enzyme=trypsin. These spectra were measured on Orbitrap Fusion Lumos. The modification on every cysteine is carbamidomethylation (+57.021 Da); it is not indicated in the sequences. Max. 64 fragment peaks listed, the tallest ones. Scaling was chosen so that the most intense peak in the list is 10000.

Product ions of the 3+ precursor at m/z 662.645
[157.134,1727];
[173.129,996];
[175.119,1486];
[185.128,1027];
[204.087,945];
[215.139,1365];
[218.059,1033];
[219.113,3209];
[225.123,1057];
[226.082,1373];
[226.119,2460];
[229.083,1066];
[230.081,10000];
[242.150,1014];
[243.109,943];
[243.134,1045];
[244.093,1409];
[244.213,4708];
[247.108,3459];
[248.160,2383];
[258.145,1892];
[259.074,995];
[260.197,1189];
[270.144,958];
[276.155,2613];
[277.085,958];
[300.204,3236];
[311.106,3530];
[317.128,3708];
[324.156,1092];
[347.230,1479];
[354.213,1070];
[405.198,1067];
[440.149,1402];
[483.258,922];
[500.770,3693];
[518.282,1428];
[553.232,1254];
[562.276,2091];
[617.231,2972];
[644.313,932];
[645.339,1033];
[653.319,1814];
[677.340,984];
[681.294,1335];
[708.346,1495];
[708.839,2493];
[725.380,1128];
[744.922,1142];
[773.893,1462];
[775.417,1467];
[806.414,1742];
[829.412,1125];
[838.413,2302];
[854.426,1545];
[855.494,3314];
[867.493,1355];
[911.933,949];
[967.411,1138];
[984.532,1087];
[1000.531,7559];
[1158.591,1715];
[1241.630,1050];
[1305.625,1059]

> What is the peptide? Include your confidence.
YM[+15.9949]ELQM[+15.9949]SAPQKEIEEK
Match confidence: very high

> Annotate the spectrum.
247.11 (b2-CH4SO); 258.15 (y2-H2O); 276.16 (y2); 311.11 (b2); 354.21 (int PQK); 405.20 (y3); 440.15 (b3); 483.26 (int PQKE); 500.77 (y8^2); 518.28 (y4); 553.23 (b4); 644.31 (y11-H2O^2); 653.32 (y11^2); 681.29 (b5); 708.35 (y12-H2O^2); 708.84 (y12-NH3^2); 725.38 (int PQKEIE); 773.89 (y13^2); 775.42 (y6); 806.41 (y14-CH4SO^2); 829.41 (y14-H2O^2); 838.41 (y14^2); 911.93 (y15^2); 1000.53 (y8); 1158.59 (y10); 1241.63 (y11-CH4SO); 1305.63 (y11)

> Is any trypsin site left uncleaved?
1, on the C-terminal side of K11.

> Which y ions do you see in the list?
y2, y3, y4, y6, y8, y10, y11, y13, y14 and y15.